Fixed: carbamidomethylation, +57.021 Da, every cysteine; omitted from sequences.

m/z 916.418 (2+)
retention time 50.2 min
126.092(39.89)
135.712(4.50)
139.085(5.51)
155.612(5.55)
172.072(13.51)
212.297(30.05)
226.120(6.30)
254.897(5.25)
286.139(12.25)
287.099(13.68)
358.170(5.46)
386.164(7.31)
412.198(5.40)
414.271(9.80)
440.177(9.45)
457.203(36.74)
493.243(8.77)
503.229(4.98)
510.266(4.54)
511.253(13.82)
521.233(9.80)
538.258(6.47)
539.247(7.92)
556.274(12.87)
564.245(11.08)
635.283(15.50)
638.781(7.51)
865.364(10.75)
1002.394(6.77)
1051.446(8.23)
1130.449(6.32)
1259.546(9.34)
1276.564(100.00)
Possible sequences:
* GNDK[Acetyl]VPGAWTEACEQK [0.99]
Monoisotopic mass: 1830.8207 Da | Intensity explained: 69% | Bonds covered: 7 of 15 | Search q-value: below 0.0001 | From protein: Cytosolic 10-formyltetrahydrofolate dehydrogenase (ALDH1L1, O75891) | Location: 226-241 | Organism: Homo sapiens | Neutral mass: 1830.821 Da
Annotated peaks:
| m/z | ion |
|---|---|
| 564.245 | y4 |
| 635.283 | y5 |
| 1051.446 | y8 |
| 1276.564 | y11 |
| 638.781 | y11^2 |
| 172.072 | b2 |
| 287.099 | b3 |
| 457.203 | b4 |
| 556.274 | b5 |
| 1259.546 | y11-NH3 |
| 440.177 | b4-NH3 |
| 538.258 | b5-H2O |
| 539.247 | b5-NH3 |
| 226.120 | PGA internal |
| 286.139 | DK[Acetyl] internal |
| 412.198 | PGAW internal |
| 126.092 | imm(K(ac)-NH3) |

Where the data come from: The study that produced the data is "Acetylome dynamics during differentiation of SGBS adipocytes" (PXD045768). Material from Homo sapiens was analysed. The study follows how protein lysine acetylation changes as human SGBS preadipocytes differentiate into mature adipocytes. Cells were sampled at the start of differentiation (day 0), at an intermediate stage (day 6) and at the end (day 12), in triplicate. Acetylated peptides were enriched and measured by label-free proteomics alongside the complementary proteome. Experimental condition: strain: SGBS; material: differentiating adipocytes (cells); treatment: adipogenic differentiation; extract: acetyl-lysine immunoaffinity enriched peptides. Proteolysis: trypsin. The mass spectrometer was Q Exactive HF.